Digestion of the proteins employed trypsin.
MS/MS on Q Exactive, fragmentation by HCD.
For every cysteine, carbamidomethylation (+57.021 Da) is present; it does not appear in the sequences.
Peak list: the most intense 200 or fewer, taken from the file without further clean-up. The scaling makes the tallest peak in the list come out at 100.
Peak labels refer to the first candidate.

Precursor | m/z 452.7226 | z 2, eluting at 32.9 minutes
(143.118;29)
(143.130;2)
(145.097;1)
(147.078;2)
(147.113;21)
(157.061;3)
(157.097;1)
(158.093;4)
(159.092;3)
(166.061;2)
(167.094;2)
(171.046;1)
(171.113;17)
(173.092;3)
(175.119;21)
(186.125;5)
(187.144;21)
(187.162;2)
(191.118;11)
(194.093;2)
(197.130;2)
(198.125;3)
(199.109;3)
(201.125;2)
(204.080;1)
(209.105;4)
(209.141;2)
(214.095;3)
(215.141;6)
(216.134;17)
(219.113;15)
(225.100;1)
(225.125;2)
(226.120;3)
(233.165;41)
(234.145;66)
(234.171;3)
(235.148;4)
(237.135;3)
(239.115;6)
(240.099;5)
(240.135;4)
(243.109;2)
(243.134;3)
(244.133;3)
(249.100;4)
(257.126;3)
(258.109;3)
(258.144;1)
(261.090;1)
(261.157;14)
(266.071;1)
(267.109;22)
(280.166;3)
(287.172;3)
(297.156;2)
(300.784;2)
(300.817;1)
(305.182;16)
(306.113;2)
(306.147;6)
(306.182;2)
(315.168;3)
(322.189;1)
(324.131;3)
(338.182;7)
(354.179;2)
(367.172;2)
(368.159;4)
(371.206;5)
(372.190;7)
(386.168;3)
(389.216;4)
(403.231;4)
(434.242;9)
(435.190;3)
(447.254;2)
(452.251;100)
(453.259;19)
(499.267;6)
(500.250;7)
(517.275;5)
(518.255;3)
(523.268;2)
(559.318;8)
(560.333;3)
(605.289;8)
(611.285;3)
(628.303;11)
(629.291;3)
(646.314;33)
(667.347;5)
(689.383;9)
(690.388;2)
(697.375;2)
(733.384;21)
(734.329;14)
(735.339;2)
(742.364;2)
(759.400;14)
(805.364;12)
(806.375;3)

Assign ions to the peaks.
175.119 y1, 403.231 y3, 518.255 y4, 605.289 y5, 734.329 y6, 805.364 y7, 171.113 b2, 158.093 y1-NH3, 500.250 y4-H2O, 143.118 a2, 735.339 y6 isotope, 806.375 y7 isotope

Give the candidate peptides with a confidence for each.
{"VAESDLDR": 0.99}

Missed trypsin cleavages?
No.

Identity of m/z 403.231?
Ion y3 is the peak at m/z 403.231: the last 3 residues (LDR), charge 1+.

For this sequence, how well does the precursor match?
m/z calculated: 452.7222. Resulting error: +1.0 ppm.